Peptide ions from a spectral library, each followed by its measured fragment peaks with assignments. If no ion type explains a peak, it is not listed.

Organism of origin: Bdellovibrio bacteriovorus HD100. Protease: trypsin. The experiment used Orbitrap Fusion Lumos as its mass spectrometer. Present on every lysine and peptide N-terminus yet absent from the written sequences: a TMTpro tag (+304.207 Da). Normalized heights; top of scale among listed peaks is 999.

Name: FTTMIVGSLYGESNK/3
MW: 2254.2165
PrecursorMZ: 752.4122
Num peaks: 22
305.215 175 cleaved tag
382.219 61 y4-H2O^2+
451.319 745 y1
452.282 95 b1
553.329 95 b2
565.362 252 y2
636.373 141 b3-H2O
652.393 566 y3
654.379 412 b3
763.427 88 y4-H2O
767.407 100 b4-H2O
781.439 182 y4
785.417 999 b4
821.436 88 y5-NH3
838.456 528 y5
870.506 76 a5
898.501 880 b5
997.575 151 b6
1001.521 251 y6
1054.590 94 b7
1123.610 241 b8-H2O
1141.626 69 b8
How sure: very strong, 99%

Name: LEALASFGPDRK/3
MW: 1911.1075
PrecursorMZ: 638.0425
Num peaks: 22
304.213 171 y2^2+
305.214 233 cleaved tag
390.302 72 a1
401.242 147 y4-H2O^2+
401.744 188 y4-NH3^2+
410.248 463 y4^2+
418.299 146 b1
451.319 999 y1
547.341 171 b2
607.420 122 y2
618.377 233 b3
683.391 111 y10^2+
704.425 186 y3-H2O
722.438 512 y3
731.463 140 b4
747.910 135 y11^2+
819.488 604 y4
1092.615 377 y7-H2O
1110.622 104 y7
1181.658 180 y8
1294.734 98 y9
1494.822 99 y11
How sure: very strong, 99%